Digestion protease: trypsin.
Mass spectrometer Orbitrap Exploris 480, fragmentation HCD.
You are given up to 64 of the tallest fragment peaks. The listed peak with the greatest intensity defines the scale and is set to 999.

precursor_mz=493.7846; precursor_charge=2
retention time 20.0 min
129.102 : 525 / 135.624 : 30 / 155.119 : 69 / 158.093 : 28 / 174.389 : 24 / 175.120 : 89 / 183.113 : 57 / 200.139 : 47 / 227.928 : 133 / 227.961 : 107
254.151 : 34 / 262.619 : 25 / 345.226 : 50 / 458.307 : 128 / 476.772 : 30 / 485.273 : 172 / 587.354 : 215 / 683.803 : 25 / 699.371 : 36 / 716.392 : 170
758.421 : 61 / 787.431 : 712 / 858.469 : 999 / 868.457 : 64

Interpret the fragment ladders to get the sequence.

For precursor m/z 493.7846 and charge 2+: neutral mass 985.555 Da.

Start at 19.018 (water plus a proton) and follow the y series from the C-terminus:
y1 175.120: +156.102 = R
y3 345.226: +170.106 = perhaps A + V, or G + L/I (order unknown)
y4 458.307: +113.081 = L/I
y5 587.354: +129.047 = E
y6 716.392: +129.038 = E
y7 787.431: +71.039 = A
y8 858.469: +71.038 = A
Final y -> MH+: 128.09 = K

b series, N-terminal residue first, counted from a proton (1.007):
b2 200.139: +199.132 = perhaps A + K (order unknown)
b(n) 699.371: +499.232 = a gap of unknown composition
From the end of the b ladder to the whole peptide (MH+, less water): 269.18 = perhaps L/I + R (order unknown)

From b 699.371, y 345.226 and the neutral mass: 57.03 = G
From b 699.371, y 175.120 and the neutral mass: 113.08 = L/I

The peptide that matches is KAAEEIGIR, with a calculated mass of 985.556 Da. Note that the steps do not separate L from I.

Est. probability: 0.99
Ion assignments:
y1-NH3+ 158.09
y1+ 175.12
b2-NH3+ 183.11
b2+ 200.14
b3-NH3+ 254.15
y3+ 345.23
y4+ 458.31
prec-NH3++ 485.27
y5+ 587.35
b7+ 699.37
y6+ 716.39
y7+ 787.43
y8+ 858.47